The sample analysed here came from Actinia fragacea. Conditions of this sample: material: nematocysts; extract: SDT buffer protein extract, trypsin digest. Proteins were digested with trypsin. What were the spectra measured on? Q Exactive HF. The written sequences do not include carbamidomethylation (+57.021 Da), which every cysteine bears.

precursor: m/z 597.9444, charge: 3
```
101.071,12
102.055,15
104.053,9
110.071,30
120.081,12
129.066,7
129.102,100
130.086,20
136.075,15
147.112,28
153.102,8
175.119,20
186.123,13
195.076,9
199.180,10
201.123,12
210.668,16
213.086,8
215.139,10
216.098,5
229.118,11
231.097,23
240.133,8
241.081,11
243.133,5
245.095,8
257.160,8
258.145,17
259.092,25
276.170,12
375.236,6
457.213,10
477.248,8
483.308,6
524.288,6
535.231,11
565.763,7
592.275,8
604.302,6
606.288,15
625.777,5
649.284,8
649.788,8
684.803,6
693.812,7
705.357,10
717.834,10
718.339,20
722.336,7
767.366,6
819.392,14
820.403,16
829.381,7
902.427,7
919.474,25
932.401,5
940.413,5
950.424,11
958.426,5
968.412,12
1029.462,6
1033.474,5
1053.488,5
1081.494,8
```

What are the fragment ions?
147.112 [y1] | 477.248 [y4] | 606.288 [y5] | 705.357 [y6] | 717.834 [y12++] | 767.366 [y13++] | 259.092 [b2] | 693.812 [b12++] | 129.102 [y1-H2O] | 130.086 [y1-NH3] | 257.160 [y2-H2O] | 258.145 [y2-NH3] | 241.081 [b2-H2O] | 932.401 [b8-H2O] | 535.231 [b9-H2O++] | 649.284 [b11-H2O++] | 649.788 [b11-NH3++] | 684.803 [b12-H2O++] | 102.055 [a1] | 231.097 [a2] | 592.275 [precursor-NH3+++] | 101.071 [imm(Q)] | 104.053 [imm(M)] | 110.071 [imm(H)] | 136.075 [imm(Y)]

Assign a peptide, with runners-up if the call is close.
EEVGKDYEHVEAMQK [99%]

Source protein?
Spectrin alpha chain, non-erythrocytic 1-like (LOC116308157, A0A6P8J9G7, Actinia tenebrosa), residues 1100 to 1114.

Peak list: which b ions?
b2 and b12.

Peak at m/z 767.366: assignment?
Peak m/z 767.366 -> y13++: the last 13 residues (VGKDYEHVEAMQK), charge 2+.